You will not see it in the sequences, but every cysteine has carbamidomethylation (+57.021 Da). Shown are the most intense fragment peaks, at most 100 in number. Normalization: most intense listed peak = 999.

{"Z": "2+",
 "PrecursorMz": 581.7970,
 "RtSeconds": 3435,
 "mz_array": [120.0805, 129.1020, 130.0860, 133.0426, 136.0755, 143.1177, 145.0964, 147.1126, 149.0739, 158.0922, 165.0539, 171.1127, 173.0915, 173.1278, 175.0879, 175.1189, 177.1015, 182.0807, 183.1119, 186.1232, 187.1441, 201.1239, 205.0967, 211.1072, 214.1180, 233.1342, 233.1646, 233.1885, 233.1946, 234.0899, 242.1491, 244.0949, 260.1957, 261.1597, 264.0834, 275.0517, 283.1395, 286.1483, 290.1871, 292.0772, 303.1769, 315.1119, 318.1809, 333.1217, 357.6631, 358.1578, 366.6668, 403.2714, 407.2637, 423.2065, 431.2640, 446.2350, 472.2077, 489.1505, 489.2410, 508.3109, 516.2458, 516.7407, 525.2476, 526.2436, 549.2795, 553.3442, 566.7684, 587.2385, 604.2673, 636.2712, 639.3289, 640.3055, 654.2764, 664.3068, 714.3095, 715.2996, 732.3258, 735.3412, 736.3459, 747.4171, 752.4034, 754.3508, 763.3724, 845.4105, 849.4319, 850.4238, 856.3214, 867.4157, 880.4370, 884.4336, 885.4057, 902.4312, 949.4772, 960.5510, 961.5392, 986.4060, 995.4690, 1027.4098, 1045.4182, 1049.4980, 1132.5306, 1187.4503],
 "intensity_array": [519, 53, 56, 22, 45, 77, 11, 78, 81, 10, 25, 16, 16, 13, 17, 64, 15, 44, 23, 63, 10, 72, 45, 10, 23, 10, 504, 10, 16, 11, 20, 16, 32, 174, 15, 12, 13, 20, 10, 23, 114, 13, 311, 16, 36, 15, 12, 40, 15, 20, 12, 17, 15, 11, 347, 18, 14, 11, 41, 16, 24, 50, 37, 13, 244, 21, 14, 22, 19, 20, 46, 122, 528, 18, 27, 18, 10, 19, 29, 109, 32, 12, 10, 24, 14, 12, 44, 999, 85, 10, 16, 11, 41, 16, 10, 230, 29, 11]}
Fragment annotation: immonium F = 120.0805, internal GI-CO = 143.1177, y1-NH3 = 158.0922, internal GI = 171.1127, y1 = 175.1189, internal FG-CO = 177.1015, internal FG = 205.0967, a2 = 233.1646, internal IQ = 242.1491, b2 = 261.1597, y2-NH3 = 286.1483, a3 = 290.1871, y2 = 303.1769, b3 = 318.1809, y6-H2O²⁺ = 357.6631, y6²⁺ = 366.6668, a4 = 403.2714, y7²⁺ = 423.2065, b4 = 431.2640, y4 = 489.2410, y9-H2O²⁺ = 516.2458, y9-NH3²⁺ = 516.7407, y9²⁺ = 525.2476, y5-NH3 = 587.2385, y5 = 604.2673, y6-H2O = 714.3095, y6-NH3 = 715.2996, y6 = 732.3258, y7 = 845.4105, y8-NH3 = 885.4057, y8 = 902.4312, y9 = 1049.4980
Sequence: IFGIQDGEQR
Confidence: 0.99
Mods: none
Chemical formula: C50H79N15O17
Precursor error: +1.4 ppm
Bond coverage: 8 of 9
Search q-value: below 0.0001
Observed mass: 1161.579 Da
Cleavage: one end was not made by the enzyme
Order taken from the database: G7-E8

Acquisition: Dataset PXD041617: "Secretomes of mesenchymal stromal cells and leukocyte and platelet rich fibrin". The biological material was derived from Homo sapiens. Experimental condition: material: L-PRF conditioned medium; extract: conditioned medium, 3 kDa ultrafiltration. enzyme=trypsin. Fragmentation by HCD; spectra measured on LTQ Orbitrap Elite.